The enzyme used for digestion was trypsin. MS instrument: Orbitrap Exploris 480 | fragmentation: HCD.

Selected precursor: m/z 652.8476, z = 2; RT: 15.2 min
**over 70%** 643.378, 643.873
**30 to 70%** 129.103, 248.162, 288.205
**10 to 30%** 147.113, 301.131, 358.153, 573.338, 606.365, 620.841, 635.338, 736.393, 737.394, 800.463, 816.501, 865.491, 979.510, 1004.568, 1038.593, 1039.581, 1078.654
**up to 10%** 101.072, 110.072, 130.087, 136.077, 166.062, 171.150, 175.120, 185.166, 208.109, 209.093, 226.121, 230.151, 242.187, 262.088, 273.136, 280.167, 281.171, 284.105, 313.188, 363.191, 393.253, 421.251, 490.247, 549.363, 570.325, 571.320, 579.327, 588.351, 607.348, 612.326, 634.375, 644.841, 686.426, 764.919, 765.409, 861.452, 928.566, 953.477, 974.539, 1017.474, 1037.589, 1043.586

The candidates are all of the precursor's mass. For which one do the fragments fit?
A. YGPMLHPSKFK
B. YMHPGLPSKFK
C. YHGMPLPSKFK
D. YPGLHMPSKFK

C. Ion types: b and y; matched: 3 for A, 3 for B, 7 for C and 4 for D.

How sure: 99%
Fragment assignments: [(110.072, "immonium H"), (129.103, "y1-18"), (130.087, "y1-17"), (136.077, "immonium Y"), (147.113, "y1"), (273.136, "a2"), (301.131, "b2"), (358.153, "b3"), (571.320, "y10^2"), (588.351, "y5-18"), (606.365, "y5"), (816.501, "y7"), (1004.568, "y9")]